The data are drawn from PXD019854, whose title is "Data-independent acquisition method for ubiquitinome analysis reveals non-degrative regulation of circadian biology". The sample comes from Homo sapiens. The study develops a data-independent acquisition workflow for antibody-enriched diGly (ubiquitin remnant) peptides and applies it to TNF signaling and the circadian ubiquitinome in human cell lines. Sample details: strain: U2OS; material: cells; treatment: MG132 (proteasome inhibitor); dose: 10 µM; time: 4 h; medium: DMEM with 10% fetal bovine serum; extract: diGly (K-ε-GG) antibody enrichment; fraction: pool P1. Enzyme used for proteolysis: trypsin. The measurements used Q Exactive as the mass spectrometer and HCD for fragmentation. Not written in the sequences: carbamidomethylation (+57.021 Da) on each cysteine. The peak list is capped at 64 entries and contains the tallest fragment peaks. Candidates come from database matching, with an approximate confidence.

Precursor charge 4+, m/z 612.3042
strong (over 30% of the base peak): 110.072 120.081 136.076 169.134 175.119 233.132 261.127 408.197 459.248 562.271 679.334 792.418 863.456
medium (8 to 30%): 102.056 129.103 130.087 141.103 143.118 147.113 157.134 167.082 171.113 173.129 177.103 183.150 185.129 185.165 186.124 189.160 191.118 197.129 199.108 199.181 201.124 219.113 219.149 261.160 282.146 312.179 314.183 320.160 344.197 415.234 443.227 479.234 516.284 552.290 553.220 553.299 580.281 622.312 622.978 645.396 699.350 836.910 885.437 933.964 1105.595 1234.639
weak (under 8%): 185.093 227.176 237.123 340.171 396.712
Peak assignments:
| m/z | ion |
|---|---|
| 175.12 | y1 |
| 312.18 | y2 |
| 459.25 | y3 |
| 622.31 | y4 |
| 679.33 | y5 |
| 340.17 | y5^2 |
| 792.42 | y6 |
| 396.71 | y6^2 |
| 863.46 | y7 |
| 1105.60 | y8 |
| 553.30 | y8^2 |
| 1234.64 | y9 |
| 699.35 | y10^2 |
| 836.91 | y13^2 |
| 885.44 | y14^2 |
| 933.96 | y15^2 |
| 622.98 | y15^3 |
| 261.13 | b2 |
| 408.20 | b3 |
| 479.23 | b4 |
| 580.28 | b5 |
| 197.13 | b2-CH4SO |
| 344.20 | b3-CH4SO |
| 415.23 | b4-CH4SO |
| 516.28 | b5-CH4SO |
| 562.27 | b5-H2O |
| 233.13 | a2 |
| 552.29 | a5 |
| 143.12 | LG-CO internal |
| 157.13 | AL-CO internal |
| 167.08 | PS-H2O internal |
| 171.11 | LG internal |
| 185.09 | PS internal |
| 185.13 | AL internal |
| 191.12 | FA-CO internal |
| 199.11 | TP internal |
| 219.11 | FA internal |
| 261.16 | LF internal |
| 282.15 | PPS internal |
| 314.18 | K[GG]A internal |
| 320.16 | FAT internal |
| 443.23 | EK[GG]A internal |
| 102.06 | immonium E |
| 110.07 | immonium H |
| 120.08 | immonium F |
| 136.08 | immonium Y |
Assignment: M[Oxidation]LFATPPSSTYEK[GG]ALGYFHR
ID confidence: 99%
PTMs: oxidation on M1 and a diglycine remnant of ubiquitin on K13
Chemical formula: C112H164N28O32S
Calculated monoisotopic mass: 2445.1787 Da
Matched intensity: 82%
Backbone bonds with an ion: 16 of 19
From protein: Regulator of microtubule dynamics protein 1 (RMDN1, Q96DB5)
Protein's organism: Homo sapiens
Order taken from the database: M1-L2, S8-T10